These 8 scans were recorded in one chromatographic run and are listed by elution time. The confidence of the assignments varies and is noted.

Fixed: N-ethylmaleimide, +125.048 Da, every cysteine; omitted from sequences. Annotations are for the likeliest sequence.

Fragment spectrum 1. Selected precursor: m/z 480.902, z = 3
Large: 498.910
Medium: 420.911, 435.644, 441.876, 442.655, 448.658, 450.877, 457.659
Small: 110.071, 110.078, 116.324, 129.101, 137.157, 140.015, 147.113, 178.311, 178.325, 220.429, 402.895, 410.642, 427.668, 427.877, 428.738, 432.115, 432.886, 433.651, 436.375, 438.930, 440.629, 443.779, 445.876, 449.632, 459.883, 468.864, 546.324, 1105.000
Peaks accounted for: nothing assigned
Best candidate: none found
Measured neutral mass: 1439.684 Da

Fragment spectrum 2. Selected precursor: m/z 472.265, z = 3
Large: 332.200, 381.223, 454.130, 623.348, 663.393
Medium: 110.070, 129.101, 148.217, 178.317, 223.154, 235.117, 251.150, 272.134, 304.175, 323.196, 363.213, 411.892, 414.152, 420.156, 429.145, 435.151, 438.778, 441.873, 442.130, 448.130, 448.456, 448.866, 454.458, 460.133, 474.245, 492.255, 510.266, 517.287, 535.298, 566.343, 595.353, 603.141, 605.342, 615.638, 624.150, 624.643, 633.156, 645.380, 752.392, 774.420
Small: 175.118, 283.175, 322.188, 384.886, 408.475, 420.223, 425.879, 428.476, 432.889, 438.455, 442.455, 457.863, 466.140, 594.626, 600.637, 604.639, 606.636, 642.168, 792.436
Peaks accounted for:
m/z 110.07: H immonium
m/z 129.10: y1-H2O
m/z 223.15: a2
m/z 235.12: int(PH)
m/z 251.15: b2
m/z 283.18: int(PGK)
m/z 304.18: b3-H2O
m/z 322.19: b3
m/z 332.20: y6++
m/z 363.21: y3-H2O
m/z 381.22: y3
m/z 492.26: b5-H2O
m/z 510.27: b5
m/z 517.29: int(PGKPH)
m/z 566.34: y5
m/z 595.35: a6
m/z 605.34: b6-H2O
m/z 623.35: b6
m/z 663.39: y6
m/z 752.39: b7
m/z 774.42: y7-H2O
m/z 792.44: y7
Best candidate: HIASTLEPGKPHK (98%)
Matched intensity: 50%
Measured neutral mass: 1413.773 Da

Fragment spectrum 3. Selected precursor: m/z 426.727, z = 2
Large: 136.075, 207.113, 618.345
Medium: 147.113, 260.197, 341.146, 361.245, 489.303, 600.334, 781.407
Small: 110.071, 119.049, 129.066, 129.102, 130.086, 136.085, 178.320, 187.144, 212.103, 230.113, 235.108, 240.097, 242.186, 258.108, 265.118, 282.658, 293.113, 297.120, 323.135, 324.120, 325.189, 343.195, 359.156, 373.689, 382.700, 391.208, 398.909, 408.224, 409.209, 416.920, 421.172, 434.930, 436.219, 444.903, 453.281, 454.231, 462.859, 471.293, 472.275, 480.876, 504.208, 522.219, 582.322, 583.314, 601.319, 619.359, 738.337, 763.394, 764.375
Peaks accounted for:
m/z 129.10: y1-H2O
m/z 130.09: y1-NH3
m/z 136.08: Y immonium
m/z 147.11: y1
m/z 207.11: a2
m/z 212.10: int(QT-H2O)
m/z 230.11: int(QT)
m/z 235.11: b2
m/z 240.10: int(EQ-H2O)
m/z 242.19: y2-H2O
m/z 258.11: int(EQ)
m/z 260.20: y2
m/z 265.12: int(YE-CO)
m/z 293.11: int(YE)
m/z 325.19: int(QTL-H2O)
m/z 341.15: int(EQT-H2O)
m/z 343.20: int(QTL)
m/z 359.16: int(EQT)
m/z 361.25: y3
m/z 391.21: y6++
m/z 421.17: int(YEQ)
m/z 471.29: y4-H2O
m/z 472.28: y4-NH3
m/z 489.30: y4
m/z 522.22: int(YEQT)
m/z 600.33: y5-H2O
m/z 601.32: y5-NH3
m/z 618.35: y5
m/z 763.39: y6-H2O
m/z 764.38: y6-NH3
m/z 781.41: y6
Best candidate: AYEQTLK (98%)
Matched intensity: 88%
Measured neutral mass: 851.439 Da

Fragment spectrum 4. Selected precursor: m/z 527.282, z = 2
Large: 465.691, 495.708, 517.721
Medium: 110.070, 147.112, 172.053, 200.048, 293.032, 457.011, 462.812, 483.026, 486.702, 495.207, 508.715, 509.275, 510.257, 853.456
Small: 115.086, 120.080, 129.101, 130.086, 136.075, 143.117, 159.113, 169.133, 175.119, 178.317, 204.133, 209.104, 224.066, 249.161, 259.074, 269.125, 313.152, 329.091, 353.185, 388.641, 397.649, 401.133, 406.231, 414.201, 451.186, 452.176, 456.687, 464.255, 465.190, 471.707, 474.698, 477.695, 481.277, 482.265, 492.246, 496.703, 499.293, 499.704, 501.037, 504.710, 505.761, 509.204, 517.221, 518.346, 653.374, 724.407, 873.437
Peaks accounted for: nothing assigned
Best candidate: unassigned
Measured neutral mass: 1052.549 Da

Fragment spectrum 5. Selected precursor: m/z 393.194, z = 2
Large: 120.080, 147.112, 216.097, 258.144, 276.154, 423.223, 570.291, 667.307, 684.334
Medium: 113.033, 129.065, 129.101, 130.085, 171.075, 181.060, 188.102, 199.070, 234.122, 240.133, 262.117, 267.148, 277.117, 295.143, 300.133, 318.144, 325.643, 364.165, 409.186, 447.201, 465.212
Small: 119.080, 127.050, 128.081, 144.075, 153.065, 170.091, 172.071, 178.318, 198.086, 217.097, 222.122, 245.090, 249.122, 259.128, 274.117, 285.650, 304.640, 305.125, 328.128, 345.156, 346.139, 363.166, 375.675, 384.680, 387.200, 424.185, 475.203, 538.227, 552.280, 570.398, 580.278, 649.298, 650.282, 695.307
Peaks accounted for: nothing assigned
Best candidate: unassigned
Measured neutral mass: 784.373 Da

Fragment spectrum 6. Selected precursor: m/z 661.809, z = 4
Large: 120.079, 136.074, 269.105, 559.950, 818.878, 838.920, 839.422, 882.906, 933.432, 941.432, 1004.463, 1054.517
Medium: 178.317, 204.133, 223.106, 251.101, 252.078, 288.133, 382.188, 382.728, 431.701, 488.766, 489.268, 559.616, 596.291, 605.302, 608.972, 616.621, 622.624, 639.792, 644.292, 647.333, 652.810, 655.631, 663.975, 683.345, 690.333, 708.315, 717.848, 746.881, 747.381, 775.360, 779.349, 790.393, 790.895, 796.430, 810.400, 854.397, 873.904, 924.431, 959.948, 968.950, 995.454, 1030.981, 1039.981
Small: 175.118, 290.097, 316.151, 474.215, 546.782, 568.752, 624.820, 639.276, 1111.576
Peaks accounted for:
m/z 136.07: Y immonium
m/z 223.11: a2
m/z 251.10: b2
m/z 290.10: int(SSD)
m/z 316.15: y3-NH3
m/z 622.62: y19+++
m/z 624.82: y12++
m/z 683.35: y7
m/z 708.32: b7
m/z 717.85: y14++
m/z 775.36: y15++
m/z 779.35: b8
m/z 796.43: y8
m/z 818.88: y16++
m/z 854.40: y17++
m/z 873.90: y18-H2O++
m/z 882.91: y18++
m/z 924.43: y19-H2O++
m/z 933.43: y19++
m/z 959.95: y20-H2O++
m/z 968.95: y20++
m/z 995.45: y21-H2O++
m/z 1004.46: y21++
m/z 1030.98: y22-H2O++
m/z 1039.98: y22++
m/z 1111.58: y11
Best candidate: YSSDLAAATGASDADHDSLLGGVHGEK (99%)
Matched intensity: 40%
Measured neutral mass: 2643.207 Da

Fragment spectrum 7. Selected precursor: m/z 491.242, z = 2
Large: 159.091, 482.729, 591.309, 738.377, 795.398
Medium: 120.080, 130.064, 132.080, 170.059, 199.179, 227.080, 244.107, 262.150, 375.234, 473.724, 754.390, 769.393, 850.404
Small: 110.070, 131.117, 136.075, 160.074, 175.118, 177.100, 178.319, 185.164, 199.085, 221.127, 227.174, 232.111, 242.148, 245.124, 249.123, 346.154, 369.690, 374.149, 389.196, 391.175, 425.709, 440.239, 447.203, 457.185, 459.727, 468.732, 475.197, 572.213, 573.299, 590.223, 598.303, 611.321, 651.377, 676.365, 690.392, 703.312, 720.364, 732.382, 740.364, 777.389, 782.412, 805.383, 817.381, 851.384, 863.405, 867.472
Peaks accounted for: nothing assigned
Best candidate: no reliable match
Measured neutral mass: 980.469 Da

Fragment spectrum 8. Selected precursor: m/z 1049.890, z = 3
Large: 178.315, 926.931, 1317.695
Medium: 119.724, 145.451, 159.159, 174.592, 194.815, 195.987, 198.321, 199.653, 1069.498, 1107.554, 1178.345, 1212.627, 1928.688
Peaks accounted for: nothing assigned
Best candidate: none found
Measured neutral mass: 3146.648 Da

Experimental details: Species in the dataset: Yarrowia lipolytica and Rhodotorula toruloides. Cryomilled cells lysed in SDS, reduced, NEM-alkylated, methanol-chloroform precipitated, UPS2 spiked, LysC/trypsin digested, medium-pH reverse-phase fractionated into 24 fractions; label-free DDA on nLC-1200 with Orbitrap Fusion Lumos, 90-min gradient. Conditions of this sample: strain: IFO0880; material: cells; method: label-free data-dependent acquisition, Orbitrap Fusion Lumos. Proteins were cut into peptides with trypsin. For these spectra the fragmentation method was HCD.